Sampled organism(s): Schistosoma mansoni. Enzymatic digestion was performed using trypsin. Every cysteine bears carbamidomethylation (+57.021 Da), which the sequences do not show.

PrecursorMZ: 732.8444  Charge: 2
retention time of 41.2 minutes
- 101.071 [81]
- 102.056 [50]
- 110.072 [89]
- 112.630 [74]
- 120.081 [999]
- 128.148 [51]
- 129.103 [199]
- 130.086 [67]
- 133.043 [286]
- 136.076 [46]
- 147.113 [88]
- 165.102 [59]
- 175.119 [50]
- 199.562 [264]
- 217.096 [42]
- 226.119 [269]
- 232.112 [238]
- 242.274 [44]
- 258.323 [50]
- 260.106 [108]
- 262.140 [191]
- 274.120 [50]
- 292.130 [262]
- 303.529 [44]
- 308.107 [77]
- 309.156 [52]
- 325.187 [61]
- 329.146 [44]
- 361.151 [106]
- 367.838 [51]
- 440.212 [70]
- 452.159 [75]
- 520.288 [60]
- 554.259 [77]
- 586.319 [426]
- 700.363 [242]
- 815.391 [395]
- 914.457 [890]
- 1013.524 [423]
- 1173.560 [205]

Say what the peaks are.
147.113 y1 +K | 262.140 y2 +D | 586.319 y5 +PQV | 700.363 y6 +N | 815.391 y7 +D | 914.457 y8 +V | 1013.524 y9 +V | 1173.560 y10 +C | 292.130 b3 +SGF | 452.159 b4 +C | 129.103 y1-H2O | 130.086 y1-NH3 | 274.120 b3-H2O | 226.119 internal PQ | 232.112 internal CV-CO | 260.106 internal CV | 308.107 internal FC | 325.187 internal PQV | 329.146 internal VDN | 440.212 internal PQVD | 101.071 imm Q | 120.081 imm F | 133.043 imm C(cam)

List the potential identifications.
{"SGFCVVDNPQVDK": "99%"}

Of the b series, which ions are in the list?
b3 and b4.

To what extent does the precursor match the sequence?
The mass error is +1.9 ppm, as the calculated m/z is 732.8430.

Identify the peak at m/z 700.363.
m/z 700.363 is due to y6, that is, the last 6 residues (NPQVDK), charge 1+.